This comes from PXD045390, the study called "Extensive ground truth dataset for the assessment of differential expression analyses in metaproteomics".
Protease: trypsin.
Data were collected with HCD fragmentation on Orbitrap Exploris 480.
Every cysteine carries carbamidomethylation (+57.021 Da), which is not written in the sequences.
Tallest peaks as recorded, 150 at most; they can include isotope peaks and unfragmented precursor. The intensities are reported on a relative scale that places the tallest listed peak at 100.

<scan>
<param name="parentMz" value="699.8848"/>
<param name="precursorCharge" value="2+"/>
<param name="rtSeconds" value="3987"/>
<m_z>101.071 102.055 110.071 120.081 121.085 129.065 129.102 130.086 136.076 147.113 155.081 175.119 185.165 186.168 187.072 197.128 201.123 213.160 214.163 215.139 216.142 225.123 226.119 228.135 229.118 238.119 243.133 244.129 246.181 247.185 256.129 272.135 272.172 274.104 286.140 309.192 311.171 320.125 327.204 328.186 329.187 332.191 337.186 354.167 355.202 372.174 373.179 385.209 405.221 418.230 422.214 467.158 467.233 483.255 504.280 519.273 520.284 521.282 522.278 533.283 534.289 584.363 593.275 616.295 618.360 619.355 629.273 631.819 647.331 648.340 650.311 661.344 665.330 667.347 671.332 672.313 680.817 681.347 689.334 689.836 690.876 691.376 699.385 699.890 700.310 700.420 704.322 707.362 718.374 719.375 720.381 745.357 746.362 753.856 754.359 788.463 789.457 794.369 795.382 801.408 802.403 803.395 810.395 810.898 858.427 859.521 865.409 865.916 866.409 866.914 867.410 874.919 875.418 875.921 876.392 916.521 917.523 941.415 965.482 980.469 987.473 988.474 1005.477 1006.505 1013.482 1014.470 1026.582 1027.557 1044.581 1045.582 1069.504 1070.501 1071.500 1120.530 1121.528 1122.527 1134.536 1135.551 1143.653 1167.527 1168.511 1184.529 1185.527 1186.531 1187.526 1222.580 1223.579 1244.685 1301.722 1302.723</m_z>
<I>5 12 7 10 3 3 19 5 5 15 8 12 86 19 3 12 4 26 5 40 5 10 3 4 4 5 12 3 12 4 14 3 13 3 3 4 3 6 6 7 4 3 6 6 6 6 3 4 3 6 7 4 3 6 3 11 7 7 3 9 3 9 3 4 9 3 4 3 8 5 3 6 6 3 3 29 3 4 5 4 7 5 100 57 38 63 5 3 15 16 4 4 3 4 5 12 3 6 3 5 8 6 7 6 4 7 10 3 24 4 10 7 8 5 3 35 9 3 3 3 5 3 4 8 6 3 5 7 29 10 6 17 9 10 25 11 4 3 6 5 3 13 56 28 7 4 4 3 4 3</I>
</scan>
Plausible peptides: {"PGTVQGAGLGLTTAR": 0.99}
PTMs: none; Molecular formula: C59H103N19O20; Theoretical neutral mass: 1397.7627 Da; Explained intensity: 19%; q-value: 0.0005; Observed mass: 1397.755 Da
Peaks accounted for:
| m/z | ion |
|---|---|
| 101.071 | imm(Q) |
| 155.081 | b2 |
| 175.119 | y1 |
| 228.135 | a3 |
| 238.119 | b3-H2O |
| 256.129 | b3 |
| 327.204 | a4 |
| 337.186 | b4-H2O |
| 355.202 | b4 |
| 483.255 | b5 |
| 618.360 | y6 |
| 690.876 | p-H2O^2+ |
| 691.376 | p-H2O^2+ M+1 |
| 699.890 | p^2+ |
| 788.463 | y8 |
| 916.521 | y10 |
| 917.523 | y10 M+1 |
| 1026.582 | y11-H2O |
| 1027.557 | y11-NH3 |
| 1044.581 | y11 |
| 1045.582 | y11 M+1 |
| 1143.653 | y12 |
| 1244.685 | y13 |
| 1301.722 | y14 |
| 1302.723 | y14 M+1 |